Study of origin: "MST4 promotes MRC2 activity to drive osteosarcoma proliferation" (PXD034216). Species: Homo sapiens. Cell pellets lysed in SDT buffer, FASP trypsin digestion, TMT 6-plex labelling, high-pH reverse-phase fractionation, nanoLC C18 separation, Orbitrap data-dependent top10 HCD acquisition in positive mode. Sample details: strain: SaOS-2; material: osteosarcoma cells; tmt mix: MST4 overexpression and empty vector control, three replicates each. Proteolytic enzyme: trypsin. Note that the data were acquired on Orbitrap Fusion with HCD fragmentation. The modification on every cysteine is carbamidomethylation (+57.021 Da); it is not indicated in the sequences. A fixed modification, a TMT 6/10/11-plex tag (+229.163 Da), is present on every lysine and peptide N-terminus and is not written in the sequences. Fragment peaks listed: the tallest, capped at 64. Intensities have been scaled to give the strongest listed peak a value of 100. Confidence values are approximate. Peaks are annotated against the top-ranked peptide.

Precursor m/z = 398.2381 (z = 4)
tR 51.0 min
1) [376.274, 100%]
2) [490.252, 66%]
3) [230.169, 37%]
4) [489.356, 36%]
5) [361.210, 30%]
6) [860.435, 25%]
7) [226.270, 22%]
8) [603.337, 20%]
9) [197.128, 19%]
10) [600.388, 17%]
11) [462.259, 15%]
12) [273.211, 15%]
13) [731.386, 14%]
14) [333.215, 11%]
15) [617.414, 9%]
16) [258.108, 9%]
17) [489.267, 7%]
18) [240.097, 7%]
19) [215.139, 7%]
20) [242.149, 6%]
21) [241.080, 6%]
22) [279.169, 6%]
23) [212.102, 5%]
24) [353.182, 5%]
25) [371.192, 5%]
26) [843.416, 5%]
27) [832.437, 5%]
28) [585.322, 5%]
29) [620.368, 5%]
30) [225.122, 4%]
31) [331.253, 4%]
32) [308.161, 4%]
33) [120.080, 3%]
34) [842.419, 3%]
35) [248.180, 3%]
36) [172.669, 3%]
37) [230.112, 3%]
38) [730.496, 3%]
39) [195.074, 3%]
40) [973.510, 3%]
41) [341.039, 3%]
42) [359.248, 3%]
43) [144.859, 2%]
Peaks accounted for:
  376.274 y1
  490.252 b2
  230.169 cleaved tag
  489.356 y2
  361.210 b1
  860.435 b5
  603.337 b3
  600.388 y3-NH3
  462.259 a2
  731.386 b4
  333.215 a1
  617.414 y3
  258.108 int QE
  240.097 int QE-H2O
  242.149 int LQ
  353.182 int ELQ-H2O
  371.192 int ELQ
  843.416 b5-NH3
  832.437 a5
  585.322 b3-H2O
  842.419 b5-H2O
  230.112 int QE-CO
  730.496 y4
  973.510 b6
  359.248 y1-NH3
Putative peptide: MELQEIQLK - 50%; else MEIQEIQLK - 50%
Leucine and isoleucine cannot be told apart here.
Precursor neutral mass: 1588.923 Da